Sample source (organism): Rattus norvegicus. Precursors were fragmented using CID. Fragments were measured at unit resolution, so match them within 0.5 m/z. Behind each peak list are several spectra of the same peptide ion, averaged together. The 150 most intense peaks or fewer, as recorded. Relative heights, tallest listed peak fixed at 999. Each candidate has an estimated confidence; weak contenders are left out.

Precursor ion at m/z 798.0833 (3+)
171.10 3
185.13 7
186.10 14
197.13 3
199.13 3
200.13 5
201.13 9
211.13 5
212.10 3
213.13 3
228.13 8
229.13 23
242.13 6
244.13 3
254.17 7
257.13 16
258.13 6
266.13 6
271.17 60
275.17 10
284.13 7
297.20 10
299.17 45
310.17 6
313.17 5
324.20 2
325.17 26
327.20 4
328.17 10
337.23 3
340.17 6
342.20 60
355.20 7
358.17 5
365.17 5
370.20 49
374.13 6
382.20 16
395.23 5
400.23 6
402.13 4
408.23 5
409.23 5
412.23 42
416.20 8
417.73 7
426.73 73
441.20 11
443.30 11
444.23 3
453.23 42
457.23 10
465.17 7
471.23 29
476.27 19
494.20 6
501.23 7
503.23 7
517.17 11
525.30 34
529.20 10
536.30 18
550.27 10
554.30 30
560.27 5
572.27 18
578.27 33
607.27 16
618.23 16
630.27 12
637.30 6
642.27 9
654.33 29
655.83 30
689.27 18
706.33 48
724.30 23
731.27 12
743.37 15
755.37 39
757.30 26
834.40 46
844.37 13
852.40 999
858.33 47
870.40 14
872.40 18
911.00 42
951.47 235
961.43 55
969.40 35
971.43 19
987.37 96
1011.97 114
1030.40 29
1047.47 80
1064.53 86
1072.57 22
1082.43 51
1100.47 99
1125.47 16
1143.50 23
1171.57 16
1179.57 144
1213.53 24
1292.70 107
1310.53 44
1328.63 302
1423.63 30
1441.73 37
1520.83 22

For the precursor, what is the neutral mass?
Mass (neutral) 2391.228 Da, computed as (m/z − 1.00728) × 3.

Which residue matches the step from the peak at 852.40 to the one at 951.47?
The spacing comes out at 99.07. That corresponds to valine (V), residue mass 99.07.

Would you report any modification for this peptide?
No, none to report.

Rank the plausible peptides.
AGGLATTGNEDILDIVPTEIHQK
ID confidence: 99%

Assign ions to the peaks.
ion	m/z
a4	271.17
b4	299.17
a5	342.20
b5	370.20
y3	412.23
y7 2+	426.73
b6-H2O	453.23
b6	471.23
y4	525.30
b7-H2O	554.30
y5	654.33
b14-H2O 2+	655.83
y6	755.37
y7-H2O	834.40
y7	852.40
y16 2+	911.00
y8	951.47
y17 2+	961.43
b11-H2O	969.40
b11	987.37
y18 2+	1011.97
y19 2+	1047.47
y9	1064.53
b12-H2O	1082.43
b12	1100.47
y10	1179.57
b13	1213.53
y11	1292.70
b14-H2O	1310.53
b14	1328.63
b15-H2O	1423.63
b15	1441.73
y13	1520.83